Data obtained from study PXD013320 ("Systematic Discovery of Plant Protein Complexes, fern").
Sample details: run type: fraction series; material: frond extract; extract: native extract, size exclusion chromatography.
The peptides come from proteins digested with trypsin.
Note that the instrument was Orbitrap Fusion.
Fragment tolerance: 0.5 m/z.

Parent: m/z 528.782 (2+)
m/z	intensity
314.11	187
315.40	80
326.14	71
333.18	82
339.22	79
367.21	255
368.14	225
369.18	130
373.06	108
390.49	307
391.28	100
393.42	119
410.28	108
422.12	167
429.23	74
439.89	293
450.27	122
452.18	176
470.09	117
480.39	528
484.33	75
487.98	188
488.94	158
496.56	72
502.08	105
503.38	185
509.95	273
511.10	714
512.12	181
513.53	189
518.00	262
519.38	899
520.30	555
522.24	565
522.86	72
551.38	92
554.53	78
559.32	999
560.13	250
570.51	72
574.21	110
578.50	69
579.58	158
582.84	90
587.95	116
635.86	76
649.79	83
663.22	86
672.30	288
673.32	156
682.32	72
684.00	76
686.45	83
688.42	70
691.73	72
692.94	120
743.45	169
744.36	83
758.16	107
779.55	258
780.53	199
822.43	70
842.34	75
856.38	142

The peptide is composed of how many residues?
It has 10 residues.

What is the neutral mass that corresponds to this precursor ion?
1055.549 Da, found by subtracting 1.00728 from the m/z and multiplying the difference by 2.

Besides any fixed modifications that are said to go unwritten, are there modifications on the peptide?
No modifications to list.

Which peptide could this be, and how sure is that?
EALAIADPEK [confident]

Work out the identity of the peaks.
b(3) 314.11 | b(4)-H2O 367.21 | y(3) 373.06 | parent-H2O++ 519.38 | y(5) 559.32 | y(5) M+1 560.13 | y(6) 672.30 | y(6) M+1 673.32 | y(7) 743.45 | y(7) M+1 744.36 | y(8) 856.38

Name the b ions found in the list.
b3.